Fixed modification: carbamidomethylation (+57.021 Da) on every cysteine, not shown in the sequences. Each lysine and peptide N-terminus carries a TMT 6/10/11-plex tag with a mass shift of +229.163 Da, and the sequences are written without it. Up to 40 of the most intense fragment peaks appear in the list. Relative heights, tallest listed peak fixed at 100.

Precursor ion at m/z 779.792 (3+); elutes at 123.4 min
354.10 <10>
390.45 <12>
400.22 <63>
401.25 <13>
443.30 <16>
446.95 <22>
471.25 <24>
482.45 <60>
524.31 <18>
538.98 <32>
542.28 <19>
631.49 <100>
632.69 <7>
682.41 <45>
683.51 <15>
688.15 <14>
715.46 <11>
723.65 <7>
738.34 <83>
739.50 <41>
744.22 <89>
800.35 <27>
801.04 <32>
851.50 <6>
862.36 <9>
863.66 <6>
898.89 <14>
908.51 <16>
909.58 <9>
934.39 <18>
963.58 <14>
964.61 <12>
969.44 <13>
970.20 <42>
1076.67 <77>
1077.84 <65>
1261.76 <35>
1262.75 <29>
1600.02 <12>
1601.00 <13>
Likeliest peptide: GGVPAAPLALPQQGLPVAAPAGR 99%
Chemical formula: C103[13C]4H178N29[15N]O28
Explained intensity: 89%
Bond coverage: 12 of 22
Neutral mass: 2336.354 Da
Identified fragments:
y(4): 400.22
y(5): 471.25
y(6): 542.28
y(8): 738.34
y(9): 851.50
y(10): 908.51
y(13): 1261.76
y(13)++: 631.49
y(14)++: 688.15
y(15)++: 723.65
b(3): 443.30
b(6): 682.41
b(7)++: 390.45
b(8)++: 446.95
b(9): 963.58
b(9)++: 482.45
b(10): 1076.67
b(10)++: 538.98
b(13)++: 715.46
b(14)++: 744.22
b(15): 1600.02
b(15)++: 800.35
b(18)++: 934.39
b(19)++: 969.44
y(6)-H2O: 524.31
y(4) isotope: 401.25
b(6) isotope: 683.51
y(8) isotope: 739.50
y(10) isotope: 909.58
b(10) isotope: 1077.84
y(13) isotope: 1262.75
b(15) isotope: 1601.00

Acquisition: Sampled organism(s): Paratrimastix pyriformis. Sample details: material: cells; tmt channels: differential centrifugation subcellular fractions (LOPIT). The sample was digested using trypsin. The spectra come from Orbitrap Fusion, and fragmentation was by CID. MS2 resolution: low (0.5 m/z tolerance).